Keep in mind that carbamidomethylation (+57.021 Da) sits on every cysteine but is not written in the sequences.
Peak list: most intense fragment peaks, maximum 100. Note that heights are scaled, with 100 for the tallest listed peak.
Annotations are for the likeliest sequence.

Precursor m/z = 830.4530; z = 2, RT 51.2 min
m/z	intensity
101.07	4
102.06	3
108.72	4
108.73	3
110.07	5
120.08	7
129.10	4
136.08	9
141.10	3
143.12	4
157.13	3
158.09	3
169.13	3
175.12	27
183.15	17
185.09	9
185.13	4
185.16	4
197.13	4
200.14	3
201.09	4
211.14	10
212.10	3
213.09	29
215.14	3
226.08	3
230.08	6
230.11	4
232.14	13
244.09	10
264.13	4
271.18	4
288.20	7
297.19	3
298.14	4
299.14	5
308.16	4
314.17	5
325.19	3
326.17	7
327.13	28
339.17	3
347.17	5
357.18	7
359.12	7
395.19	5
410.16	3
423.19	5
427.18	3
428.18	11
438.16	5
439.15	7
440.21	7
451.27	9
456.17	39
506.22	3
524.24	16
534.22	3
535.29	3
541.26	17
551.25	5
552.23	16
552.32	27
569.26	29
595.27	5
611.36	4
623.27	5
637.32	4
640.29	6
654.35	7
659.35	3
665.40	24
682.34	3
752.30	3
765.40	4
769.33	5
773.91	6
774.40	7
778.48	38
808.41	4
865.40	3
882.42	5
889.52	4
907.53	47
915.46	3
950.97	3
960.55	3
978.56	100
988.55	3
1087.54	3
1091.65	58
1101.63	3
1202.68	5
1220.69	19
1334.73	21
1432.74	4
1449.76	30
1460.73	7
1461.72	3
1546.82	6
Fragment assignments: 102.06 [immonium E], 136.08 [immonium Y], 157.13 [LA-CO internal], 158.09 [y1-NH3], 175.12 [y1], 183.15 [a2], 185.09 [PD-CO internal], 185.13 [LA internal], 197.13 [IT-H2O internal], 201.09 [AE internal], 211.14 [b2], 213.09 [PD internal], 215.14 [IT internal], 226.08 [NE-H2O internal], 230.08 [DN internal], 244.09 [NE internal], 271.18 [y2-NH3], 288.20 [y2], 308.16 [b3-H2O], 314.17 [ELA internal], 326.17 [b3], 327.13 [PDN internal], 339.17 [NEL-H2O internal], 357.18 [NEL internal], 359.12 [DNE internal], 423.19 [b4-NH3], 440.21 [b4], 451.27 [y3], 456.17 [PDNE internal], 535.29 [y4-NH3], 541.26 [a5], 551.25 [b5-H2O], 552.23 [b5-NH3], 552.32 [y4], 569.26 [b5], 640.29 [PDNELA internal], 654.35 [a6], 659.35 [y11-NH3++], 665.40 [y5], 682.34 [b6], 765.40 [y13-NH3++], 773.91 [y13++], 778.48 [y6], 865.40 [b8-NH3], 882.42 [b8], 889.52 [y7-H2O], 907.53 [y7], 960.55 [y8-H2O], 978.56 [y8], 1091.65 [y9], 1202.68 [y10-H2O], 1220.69 [y10], 1334.73 [y11], 1432.74 [y12-NH3], 1449.76 [y12], 1546.82 [y13]
Putative IDs:
* LPDNELAELITYIR 0.99
Mods: none
Monoisotopic mass: 1658.8879 Da
Precursor error: +2.1 ppm
Explained intensity: 79%
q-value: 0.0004
Precursor neutral mass: 1658.891 Da
Order not fixed by the main ion series: none

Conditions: The biological source of the sample is Methylomonas sp. Sample details: strain: DH-1; material: cells; medium: nitrate mineral salts medium with 20% methane. The digesting enzyme was trypsin. Spectra were acquired by HCD fragmentation; the instrument was Q Exactive Plus.